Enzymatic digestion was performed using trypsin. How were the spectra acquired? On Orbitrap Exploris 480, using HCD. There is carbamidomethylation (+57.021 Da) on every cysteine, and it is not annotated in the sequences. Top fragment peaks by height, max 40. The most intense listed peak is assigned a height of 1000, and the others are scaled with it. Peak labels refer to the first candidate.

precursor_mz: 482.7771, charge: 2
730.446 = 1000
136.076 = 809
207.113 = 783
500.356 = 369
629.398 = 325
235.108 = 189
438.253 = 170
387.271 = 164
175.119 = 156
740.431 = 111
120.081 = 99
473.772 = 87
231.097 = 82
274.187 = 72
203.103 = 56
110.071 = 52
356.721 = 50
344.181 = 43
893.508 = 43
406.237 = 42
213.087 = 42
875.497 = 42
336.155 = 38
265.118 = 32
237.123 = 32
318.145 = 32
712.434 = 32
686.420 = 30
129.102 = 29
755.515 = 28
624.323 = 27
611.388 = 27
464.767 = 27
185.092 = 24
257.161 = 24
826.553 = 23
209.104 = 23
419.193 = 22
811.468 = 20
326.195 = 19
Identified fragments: 175.119 -> y1, 274.187 -> y2, 387.271 -> y3, 500.356 -> y4, 629.398 -> y5, 730.446 -> y6, 893.508 -> y7, 235.108 -> b2, 336.155 -> b3, 257.161 -> y2-NH3, 611.388 -> y5-H2O, 712.434 -> y6-H2O, 356.721 -> y6-H2O^2+, 875.497 -> y7-H2O, 438.253 -> y7-H2O^2+, 318.145 -> b3-H2O, 207.113 -> a2, 473.772 -> prec-H2O^2+, 203.103 -> internal TE-CO, 213.087 -> internal TE-H2O, 231.097 -> internal TE, 237.123 -> internal YT-CO, 265.118 -> internal YT, 344.181 -> internal TEL, 136.076 -> immonium Y
Best match: AYTELLVR - near certain
Elemental formula: C44H73N11O13
Theoretical neutral mass: 963.5389 Da
Precursor error: +0.7 ppm
Cleavages seen: 7 of 7
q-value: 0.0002
Neutral mass: 963.540 Da
Residues whose order the peaks leave open: none